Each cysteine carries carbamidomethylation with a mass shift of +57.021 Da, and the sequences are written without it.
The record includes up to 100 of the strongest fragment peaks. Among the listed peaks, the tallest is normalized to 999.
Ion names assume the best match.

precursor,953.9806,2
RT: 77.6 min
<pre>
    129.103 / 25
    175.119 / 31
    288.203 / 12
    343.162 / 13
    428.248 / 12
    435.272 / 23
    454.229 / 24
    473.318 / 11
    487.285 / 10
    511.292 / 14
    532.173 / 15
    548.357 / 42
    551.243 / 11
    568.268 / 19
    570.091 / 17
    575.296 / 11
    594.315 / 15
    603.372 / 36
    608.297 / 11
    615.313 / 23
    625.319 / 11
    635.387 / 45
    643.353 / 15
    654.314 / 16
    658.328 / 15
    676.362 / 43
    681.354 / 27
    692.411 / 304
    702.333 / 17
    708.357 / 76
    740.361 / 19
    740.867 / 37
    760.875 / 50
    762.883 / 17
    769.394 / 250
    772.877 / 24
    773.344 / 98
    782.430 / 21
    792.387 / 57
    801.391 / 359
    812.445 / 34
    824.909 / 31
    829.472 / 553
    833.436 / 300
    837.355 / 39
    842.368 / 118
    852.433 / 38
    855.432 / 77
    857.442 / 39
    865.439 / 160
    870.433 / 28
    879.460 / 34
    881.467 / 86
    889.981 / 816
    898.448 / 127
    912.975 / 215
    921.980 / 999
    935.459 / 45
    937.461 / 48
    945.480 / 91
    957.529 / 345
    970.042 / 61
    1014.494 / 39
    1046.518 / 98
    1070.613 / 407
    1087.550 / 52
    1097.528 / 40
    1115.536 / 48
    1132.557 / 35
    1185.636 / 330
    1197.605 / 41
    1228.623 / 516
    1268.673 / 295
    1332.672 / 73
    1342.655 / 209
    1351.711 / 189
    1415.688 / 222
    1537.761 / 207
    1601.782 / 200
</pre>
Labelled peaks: 175.119 (y(1)) | 288.203 (y(2)) | 435.272 (y(3)) | 548.357 (y(4)) | 635.387 (y(5)) | 692.411 (y(6)) | 829.472 (y(7)) | 957.529 (y(8)) | 1070.613 (y(9)) | 1185.636 (y(10)) | 1332.672 (y(11)) | 740.361 (y(12)(2+)) | 428.248 (b(4)) | 837.355 (b(7)) | 812.445 (y(7)-NH3) | 1268.673 (y(11)-CH4SO) | 658.328 (y(11)-NH3(2+)) | 708.357 (y(12)-CH4SO(2+)) | 1601.782 (y(14)-CH4SO) | 511.292 (b(5)-CH4SO) | 1014.494 (b(9)-CH4SO) | 921.980 (precursor-CH4SO(2+))
Assignment: LKGEM[Oxidation]M[Oxidation]DLQHGSLFLR (very strong, 99%)
Modified residues: oxidation on M5 and oxidation on M6; Formula: C82H135N23O25S2; Mass error: +1.3 ppm; Cleavages seen: 12 of 15; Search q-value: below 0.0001; Protein: L-lactate dehydrogenase A chain (LDHA, P00338); Position in protein: 58-73

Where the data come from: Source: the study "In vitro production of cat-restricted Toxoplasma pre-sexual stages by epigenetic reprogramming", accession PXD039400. The study's record names Homo sapiens and Toxoplasma gondii RH. The sample: strain: RH AP2XII-1 mAID / AP2XI-2 mAID; material: infected human foreskin fibroblast cells; genotype: AP2XII-1 and AP2XI-2 conditional double knockdown (auxin-inducible degron); treatment: indole-3-acetic acid (AP2 depletion); time: 48 h; medium: DMEM with 10% fetal bovine serum. For digestion, trypsin was used. These spectra were measured on Q Exactive HF.